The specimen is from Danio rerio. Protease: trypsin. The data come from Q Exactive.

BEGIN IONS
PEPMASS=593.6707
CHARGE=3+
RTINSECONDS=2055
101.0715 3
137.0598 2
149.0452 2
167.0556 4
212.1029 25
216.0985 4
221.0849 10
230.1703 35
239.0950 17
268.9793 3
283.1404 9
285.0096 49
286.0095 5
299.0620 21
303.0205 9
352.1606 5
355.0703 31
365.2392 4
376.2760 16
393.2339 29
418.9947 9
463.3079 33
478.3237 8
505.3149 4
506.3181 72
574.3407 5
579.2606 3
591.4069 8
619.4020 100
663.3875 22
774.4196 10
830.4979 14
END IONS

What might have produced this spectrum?
1. [+229.1629]-YLIPNASQAESK[+229.1629] | very strong, 99%

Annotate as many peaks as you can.
101.0715 -> immonium Q; 212.1029 -> int(PN); 216.0985 -> int(SQ); 230.1703 -> cleaved tag; 283.1404 -> int(PNA); 365.2392 -> a1; 376.2760 -> y1; 393.2339 -> b1; 463.3079 -> y2; 478.3237 -> a2; 506.3181 -> b2; 574.3407 -> y3-H2O; 591.4069 -> a3; 619.4020 -> b3; 663.3875 -> y4; 774.4196 -> y5-NH3; 830.4979 -> b5

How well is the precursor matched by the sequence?
Theory gives m/z 593.6733; the error is then -4.3 ppm.

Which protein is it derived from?
14-3-3 protein beta/alpha-A (ywhaba, Q5PRD0), residues 104 to 115.

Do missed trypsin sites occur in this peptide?
It has none.